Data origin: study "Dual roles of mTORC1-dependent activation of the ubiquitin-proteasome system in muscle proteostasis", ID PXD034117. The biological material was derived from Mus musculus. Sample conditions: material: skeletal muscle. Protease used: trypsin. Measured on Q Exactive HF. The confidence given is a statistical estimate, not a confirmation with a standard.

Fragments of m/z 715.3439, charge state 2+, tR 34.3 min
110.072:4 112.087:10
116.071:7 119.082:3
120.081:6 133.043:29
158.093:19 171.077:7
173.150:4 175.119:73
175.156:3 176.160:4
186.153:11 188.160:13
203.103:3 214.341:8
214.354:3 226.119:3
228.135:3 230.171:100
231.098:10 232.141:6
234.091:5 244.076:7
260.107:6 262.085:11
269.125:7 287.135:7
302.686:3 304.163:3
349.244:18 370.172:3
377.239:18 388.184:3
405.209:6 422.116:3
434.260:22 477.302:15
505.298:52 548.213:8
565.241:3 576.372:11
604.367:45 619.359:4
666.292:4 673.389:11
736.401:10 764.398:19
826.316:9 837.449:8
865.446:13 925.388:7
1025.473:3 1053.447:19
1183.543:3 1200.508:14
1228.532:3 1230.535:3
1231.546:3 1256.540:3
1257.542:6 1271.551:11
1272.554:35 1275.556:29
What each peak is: 175.119 y1 +R; 304.163 y2 +E; 405.209 y3 +T; 565.241 y4 +C[Carbamidomethyl]; 666.292 y5 +T; 826.316 y6 +C[Carbamidomethyl]; 925.388 y7 +V; 1053.447 y9 +GA; 377.239 b1 +[TMT6plex]-F; 434.260 b2 +G; 505.298 b3 +A; 604.367 b4 +V; 764.398 b5 +C[Carbamidomethyl]; 865.446 b6 +T; 1025.473 b7 +C[Carbamidomethyl]; 158.093 y1-NH3; 287.135 y2-NH3; 388.184 y3-NH3; 548.213 y4-NH3; 349.244 a1; 477.302 a3; 576.372 a4; 736.401 a5; 837.449 a6; 203.103 int. TE-CO; 228.135 int. GAV; 231.098 int. TE; 234.091 int. C[Carbamidomethyl]T-CO; 244.076 int. C[Carbamidomethyl]T-H2O; 260.107 int. VC[Carbamidomethyl]; 262.085 int. C[Carbamidomethyl]T; 422.116 int. C[Carbamidomethyl]TC[Carbamidomethyl]; 112.087 imm R-NH3; 120.081 imm F; 133.043 imm C(cam); 230.171 tag ion
Peptide: [TMT6plex]-FGAVC[Carbamidomethyl]TC[Carbamidomethyl]TER
Probability: 99%
Modified residues: a TMT 6/10/11-plex tag on the N-terminus, carbamidomethylation on C5 and carbamidomethylation on C7; Molecular formula: C56[13C]4H97N16[15N]O19S2; Protein: Myosin light chain kinase 2, skeletal/cardiac muscle (Mylk2, Q8VCR8); Neutral mass: 1428.673 Da; Order taken from the database: none